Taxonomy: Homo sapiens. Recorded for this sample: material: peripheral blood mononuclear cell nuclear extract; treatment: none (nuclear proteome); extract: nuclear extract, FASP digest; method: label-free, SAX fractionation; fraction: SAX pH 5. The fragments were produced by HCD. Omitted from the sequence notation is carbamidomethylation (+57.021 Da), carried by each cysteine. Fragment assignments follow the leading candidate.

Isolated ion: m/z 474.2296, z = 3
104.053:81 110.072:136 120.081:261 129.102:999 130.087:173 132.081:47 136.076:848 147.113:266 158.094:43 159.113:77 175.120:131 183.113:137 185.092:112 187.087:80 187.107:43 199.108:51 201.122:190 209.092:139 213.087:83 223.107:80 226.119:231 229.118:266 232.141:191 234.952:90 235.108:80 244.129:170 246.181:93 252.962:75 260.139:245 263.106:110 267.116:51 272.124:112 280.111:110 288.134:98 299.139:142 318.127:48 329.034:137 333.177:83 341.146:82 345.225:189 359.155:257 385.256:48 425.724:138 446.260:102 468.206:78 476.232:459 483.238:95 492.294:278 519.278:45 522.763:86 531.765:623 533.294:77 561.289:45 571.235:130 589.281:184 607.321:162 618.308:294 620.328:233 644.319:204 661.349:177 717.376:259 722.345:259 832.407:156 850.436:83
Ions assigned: F immonium = 120.081 | y1-17 = 158.094 | y1 = 175.120 | b2-18 = 226.119 | y2 = 232.141 | b2 = 244.129 | b3-18 = 341.146 | y3 = 345.225 | b3 = 359.155 | y7^2 = 425.724 | y8^2 = 483.238 | y4 = 492.294 | y9-18^2 = 522.763 | y9^2 = 531.765 | b5 = 571.235 | y10^2 = 589.281 | y5 = 607.321 | y11-18^2 = 644.319 | y6 = 722.345 | y7 = 850.436
Peptide call: DKDPDKDDFLGR
Certainty: 99%
Not ruled out: n/a
Elemental formula: C60H93N17O23
Theoretical neutral mass: 1419.6630 Da
Mass error: +2.8 ppm
Bond coverage: 10 of 11
Protein match: Extended synaptotagmin-1 (ESYT1, Q9BSJ8)
Protein positions: 404-415
Organism: Homo sapiens
Residues whose order the peaks leave open: D1-K2